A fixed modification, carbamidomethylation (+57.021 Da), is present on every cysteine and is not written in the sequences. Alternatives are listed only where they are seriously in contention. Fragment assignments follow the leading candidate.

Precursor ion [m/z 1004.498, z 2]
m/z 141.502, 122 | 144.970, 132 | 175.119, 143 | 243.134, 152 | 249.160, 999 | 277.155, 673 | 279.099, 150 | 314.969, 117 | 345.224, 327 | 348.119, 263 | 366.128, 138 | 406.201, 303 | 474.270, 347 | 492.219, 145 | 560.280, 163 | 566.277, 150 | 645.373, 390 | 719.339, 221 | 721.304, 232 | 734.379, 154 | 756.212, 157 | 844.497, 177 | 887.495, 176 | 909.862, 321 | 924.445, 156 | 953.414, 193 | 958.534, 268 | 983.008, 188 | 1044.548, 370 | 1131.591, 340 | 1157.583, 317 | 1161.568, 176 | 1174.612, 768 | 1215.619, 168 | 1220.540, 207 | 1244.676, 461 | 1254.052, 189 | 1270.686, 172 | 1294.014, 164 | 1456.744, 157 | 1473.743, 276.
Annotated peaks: a2 at 249.160 | y10 at 1174.612 | b2 at 277.155 | y5 at 645.373 | y4 at 474.270 | y3 at 345.224 | y10-NH3 at 1157.583 | b3 at 406.201 | y13 at 1473.743 | y8 at 958.534 | b6 at 721.304 | y7 at 887.495 | y11-NH3 at 1270.686 | y13-NH3 at 1456.744 | int. LE at 243.134 | y1 at 175.119
Proposed peptides:
- YLEEGELSEAEIK(+43.01)EGLR: strong, 90%
Modifications: carbamylation on K13
Calculated monoisotopic mass: 2006.9797 Da
Share of listed intensity explained: 53%
Backbone bonds with an ion: 11 of 16
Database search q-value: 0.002
Neutral mass: 2006.981 Da

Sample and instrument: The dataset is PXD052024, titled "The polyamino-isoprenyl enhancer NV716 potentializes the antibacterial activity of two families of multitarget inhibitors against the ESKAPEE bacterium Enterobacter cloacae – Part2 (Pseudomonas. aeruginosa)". Sample: Pseudomonas aeruginosa BWHPSA046. The peptides result from digestion with trypsin. Tandem mass spectra were obtained on Q Exactive Plus. Note that fragments of known charge are reported as if singly charged.